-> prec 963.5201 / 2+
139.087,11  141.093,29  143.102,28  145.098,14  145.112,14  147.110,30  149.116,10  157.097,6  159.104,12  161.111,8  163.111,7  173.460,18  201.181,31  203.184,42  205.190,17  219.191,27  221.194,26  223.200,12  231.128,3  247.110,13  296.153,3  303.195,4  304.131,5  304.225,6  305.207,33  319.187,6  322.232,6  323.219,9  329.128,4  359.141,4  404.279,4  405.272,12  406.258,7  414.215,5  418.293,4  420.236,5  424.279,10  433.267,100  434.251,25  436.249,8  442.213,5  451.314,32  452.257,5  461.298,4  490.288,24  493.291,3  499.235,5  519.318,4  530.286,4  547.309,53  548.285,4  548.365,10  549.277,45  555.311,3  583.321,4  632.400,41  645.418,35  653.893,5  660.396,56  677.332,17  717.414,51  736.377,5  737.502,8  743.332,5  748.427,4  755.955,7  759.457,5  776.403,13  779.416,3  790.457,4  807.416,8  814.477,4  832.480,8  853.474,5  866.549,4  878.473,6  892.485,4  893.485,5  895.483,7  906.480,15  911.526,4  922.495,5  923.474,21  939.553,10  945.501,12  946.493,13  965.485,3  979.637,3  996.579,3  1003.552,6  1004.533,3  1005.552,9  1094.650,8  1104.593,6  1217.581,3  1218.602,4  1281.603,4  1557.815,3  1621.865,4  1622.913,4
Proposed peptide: [iTRAQ8plex]-EDQVFPM[Oxidation]NPPK[iTRAQ8plex]
Reliability: firm, 99%
PTMs: an iTRAQ 8-plex tag on the N-terminus, oxidation on M7 and an iTRAQ 8-plex tag on K11; Molecular formula: C72[13C]14H136N20[15N]2O25S; Monoisotopic mass: 1925.0178 Da; Precursor mass error: +4.1 ppm; Intensity explained: 20%; Backbone bonds with an ion: 9 of 10; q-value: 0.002; Residues the ladder does not order: P6-M7
Explained peaks: 549.277 (b2) | 645.418 (y3) | 305.207 (whole tag) | 451.314 (y1) | 434.251 (b1) | 923.474 (b5) | 677.332 (b3) | 776.403 (b4) | 548.365 (y2) | 939.553 (y6-CH4SO) | 406.258 (a1) | 1003.552 (y6) | 759.457 (y4) | 1281.603 (b8)

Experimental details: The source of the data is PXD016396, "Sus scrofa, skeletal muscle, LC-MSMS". Source species: Sus scrofa domesticus. The sample: run type: fraction series; strain: Duroc x Landrace x Large White crossbred; material: longissimus dorsi skeletal muscle; multiplexed diets: control (1.31% lysine), lysine deficiency (0.83% lysine), lysine rescue, pooled reference; fraction: 12. The proteins underwent trypsin digestion. Data were collected with HCD fragmentation on Orbitrap Fusion.